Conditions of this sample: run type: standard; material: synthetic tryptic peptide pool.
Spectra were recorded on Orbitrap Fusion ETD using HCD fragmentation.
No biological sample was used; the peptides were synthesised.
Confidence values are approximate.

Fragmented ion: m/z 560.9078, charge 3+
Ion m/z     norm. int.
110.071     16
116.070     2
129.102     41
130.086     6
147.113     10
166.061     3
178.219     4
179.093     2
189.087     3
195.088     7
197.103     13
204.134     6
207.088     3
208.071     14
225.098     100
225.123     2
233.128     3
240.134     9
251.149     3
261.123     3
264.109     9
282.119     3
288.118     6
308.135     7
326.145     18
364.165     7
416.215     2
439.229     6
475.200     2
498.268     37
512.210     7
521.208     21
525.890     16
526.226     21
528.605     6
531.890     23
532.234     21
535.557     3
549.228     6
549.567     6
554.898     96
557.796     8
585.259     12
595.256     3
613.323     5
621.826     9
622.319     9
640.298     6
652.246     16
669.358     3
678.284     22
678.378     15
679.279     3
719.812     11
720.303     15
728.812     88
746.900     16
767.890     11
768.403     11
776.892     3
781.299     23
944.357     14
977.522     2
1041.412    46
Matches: {"SHTGEKPYECNQCGK": "98%"}
Monoisotopic mass: 1679.7032 Da
Share of listed intensity explained: 69%
Observed mass: 1679.702 Da
Explained peaks:
225.098,b2
554.898,precursor-H2O+++
728.812,y13++
1041.412,y9
129.102,y1-H2O
781.299,y7
531.890,y14+++
678.284,y12++
521.208,y9++
326.145,b3
110.071,immonium H
652.246,y6
720.303,y13-H2O++ M+1
944.357,y8
197.103,a2
585.259,y10++
719.812,y13-H2O++
147.113,y1
512.210,b5
308.135,b3-H2O
204.134,y2
288.118,int(TGE)
640.298,b6
130.086,y1-NH3
233.128,int(PY-CO)
207.088,b2-H2O
679.279,b12-NH3++
261.123,int(PY)
416.215,int(TGEK)